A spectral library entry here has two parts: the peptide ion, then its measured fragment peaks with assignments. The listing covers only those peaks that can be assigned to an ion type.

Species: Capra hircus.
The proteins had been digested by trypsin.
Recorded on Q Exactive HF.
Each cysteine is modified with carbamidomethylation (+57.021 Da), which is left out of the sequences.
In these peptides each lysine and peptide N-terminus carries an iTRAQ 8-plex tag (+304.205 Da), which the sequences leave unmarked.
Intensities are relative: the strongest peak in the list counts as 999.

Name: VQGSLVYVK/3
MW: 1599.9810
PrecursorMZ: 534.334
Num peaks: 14
101.0714 146 imm Q
136.0758 999 imm Y
305.2090 335 cleaved tag
404.2775 904 b1+
451.3154 625 y1+
532.3367 108 b2+
550.3844 217 y2+
589.3583 138 b3+
658.3815 388 b4-H2O+
676.3922 406 b4+
713.4478 193 y3+
771.4670 155 b5-H2O+
789.4784 333 b5+
888.5432 158 b6+
Estimated probability: 99%

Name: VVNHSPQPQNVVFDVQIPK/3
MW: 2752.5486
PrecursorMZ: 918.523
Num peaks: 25
101.0713 92 imm Q
110.0714 169 imm H
226.1190 371 internal PQ
305.2091 139 cleaved tag
340.1611 376 internal PQN
362.1709 65 internal VFD
404.2773 399 b1+
421.2449 153 b5++
439.2302 177 internal PQNV
451.3167 194 y1+
469.7752 63 b6++
503.3475 160 b2+
533.7996 301 b7++
548.3673 999 y2+
617.3902 258 b3+
646.3551 104 b9++
661.4501 87 y3+
694.8694 68 b10-NH3++
703.3749 217 b10++
726.4537 75 a4+
752.9155 121 b11++
754.4522 222 b4+
823.4662 68 b5-H2O+
841.4827 371 b5+
1066.5952 300 b7+
Estimated probability: 99%